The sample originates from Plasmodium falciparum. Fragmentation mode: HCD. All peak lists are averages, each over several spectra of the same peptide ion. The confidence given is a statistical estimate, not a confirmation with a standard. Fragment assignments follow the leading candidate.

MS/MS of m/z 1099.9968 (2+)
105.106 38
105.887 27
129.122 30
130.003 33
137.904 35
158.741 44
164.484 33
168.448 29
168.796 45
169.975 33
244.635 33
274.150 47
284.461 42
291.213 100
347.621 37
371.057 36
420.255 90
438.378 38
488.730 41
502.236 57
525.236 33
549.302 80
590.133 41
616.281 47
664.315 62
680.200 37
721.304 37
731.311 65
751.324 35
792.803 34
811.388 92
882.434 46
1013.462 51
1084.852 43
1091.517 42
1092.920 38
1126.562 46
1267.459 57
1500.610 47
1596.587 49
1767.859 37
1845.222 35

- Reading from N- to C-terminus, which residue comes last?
  K, that is, lysine.

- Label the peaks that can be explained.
  - y1 +K[iTRAQ4plex], 291.21
- y2 +E, 420.26
- y3 +E, 549.30
- y4 +D, 664.32
- y5 +F, 811.39
- y6 +A, 882.43
- y7 +M, 1013.46
- y8 +L, 1126.56
- b1 +[iTRAQ4plex]-E, 274.15
- b3 +NN, 502.24
- b4 +N, 616.28
- b5 +D, 731.31

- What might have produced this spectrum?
  [iTRAQ4plex]-ENNNDNNNLMAFDEEK[iTRAQ4plex] [near certain]

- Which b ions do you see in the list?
  b1, b3, b4 and b5.